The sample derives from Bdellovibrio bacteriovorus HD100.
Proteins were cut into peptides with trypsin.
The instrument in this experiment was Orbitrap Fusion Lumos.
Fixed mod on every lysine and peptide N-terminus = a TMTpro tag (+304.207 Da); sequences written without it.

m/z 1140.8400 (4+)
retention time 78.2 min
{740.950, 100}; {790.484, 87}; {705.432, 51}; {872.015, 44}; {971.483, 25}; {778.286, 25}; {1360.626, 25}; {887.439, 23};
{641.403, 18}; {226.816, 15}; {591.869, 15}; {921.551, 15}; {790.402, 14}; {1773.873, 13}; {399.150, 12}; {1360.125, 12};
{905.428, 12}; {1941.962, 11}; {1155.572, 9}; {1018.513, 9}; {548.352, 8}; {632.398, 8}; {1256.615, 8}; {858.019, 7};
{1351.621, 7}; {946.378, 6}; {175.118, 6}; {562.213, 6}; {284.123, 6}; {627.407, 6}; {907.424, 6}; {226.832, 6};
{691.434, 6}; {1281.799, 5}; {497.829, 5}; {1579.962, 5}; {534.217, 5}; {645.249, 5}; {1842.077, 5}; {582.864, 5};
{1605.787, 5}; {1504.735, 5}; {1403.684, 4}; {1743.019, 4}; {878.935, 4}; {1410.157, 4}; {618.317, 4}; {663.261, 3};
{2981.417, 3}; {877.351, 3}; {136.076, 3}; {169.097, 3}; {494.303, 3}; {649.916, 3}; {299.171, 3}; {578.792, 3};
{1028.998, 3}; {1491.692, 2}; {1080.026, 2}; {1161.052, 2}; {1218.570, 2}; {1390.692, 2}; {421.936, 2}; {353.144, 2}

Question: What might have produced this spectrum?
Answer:
  KGSITSVQAVYVPADDYTDPAPATTFTHLDATTNLDR (0.99)

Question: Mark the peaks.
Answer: 136.076 Imm-Y; 169.097 int PA; 175.118 y1; 284.123 int PAD; 299.171 int VQA; 399.150 int PADD; 497.829 b4²⁺; 548.352 b5²⁺; 562.213 int PADDY; 582.864 b6-H2O²⁺; 591.869 b6²⁺; 618.317 y5; 632.398 b7-H2O²⁺; 641.403 b7²⁺; 663.261 int PADDYT; 705.432 b8²⁺; 740.950 b9²⁺; 790.402 y7; 790.484 b10²⁺; 872.015 b11²⁺; 887.439 y16²⁺; 905.428 y8; 921.551 b12²⁺; 971.483 y18²⁺; 1018.513 y9; 1028.998 y19²⁺; 1155.572 y10; 1161.052 y21²⁺; 1218.570 y22²⁺; 1256.615 y11; 1281.799 b7; 1351.621 y25-NH3²⁺; 1360.125 y25²⁺; 1360.626 y25²⁺ 13C; 1403.684 y12; 1504.735 y13; 1579.962 b10; 1605.787 y14; 1743.019 b11; 1773.873 y16; 1842.077 b12; 1941.962 y18